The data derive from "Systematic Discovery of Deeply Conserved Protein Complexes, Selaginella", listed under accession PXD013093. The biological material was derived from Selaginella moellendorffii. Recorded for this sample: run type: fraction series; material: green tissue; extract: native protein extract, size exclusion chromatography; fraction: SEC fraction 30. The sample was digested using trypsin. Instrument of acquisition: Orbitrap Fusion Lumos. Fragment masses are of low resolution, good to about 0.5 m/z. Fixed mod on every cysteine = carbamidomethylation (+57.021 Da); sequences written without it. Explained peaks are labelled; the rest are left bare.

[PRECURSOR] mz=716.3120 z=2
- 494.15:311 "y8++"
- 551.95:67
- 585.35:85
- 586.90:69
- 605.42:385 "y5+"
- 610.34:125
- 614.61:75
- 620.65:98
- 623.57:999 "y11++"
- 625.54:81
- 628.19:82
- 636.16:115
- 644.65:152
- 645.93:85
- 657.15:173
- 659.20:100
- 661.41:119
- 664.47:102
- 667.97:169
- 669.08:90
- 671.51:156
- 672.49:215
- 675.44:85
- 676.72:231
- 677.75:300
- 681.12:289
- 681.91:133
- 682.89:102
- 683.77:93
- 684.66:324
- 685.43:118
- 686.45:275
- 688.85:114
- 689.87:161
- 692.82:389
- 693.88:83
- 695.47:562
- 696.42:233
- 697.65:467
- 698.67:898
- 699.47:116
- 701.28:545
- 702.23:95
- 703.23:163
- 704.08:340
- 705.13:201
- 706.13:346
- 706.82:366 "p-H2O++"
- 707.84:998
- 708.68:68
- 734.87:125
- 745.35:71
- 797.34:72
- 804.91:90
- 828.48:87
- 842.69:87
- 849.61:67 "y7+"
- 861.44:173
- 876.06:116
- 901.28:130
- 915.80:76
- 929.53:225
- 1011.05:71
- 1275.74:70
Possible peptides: {"ADGSDHDEPVAYR": "90%"}
PTMs: none
Monoisotopic mass: 1430.6062 Da
Precursor error: +2.2 ppm
Backbone bonds with an ion: 4 of 12
Residues whose order the peaks leave open: A1-D2, G3-D5, D7-E8, P9-R13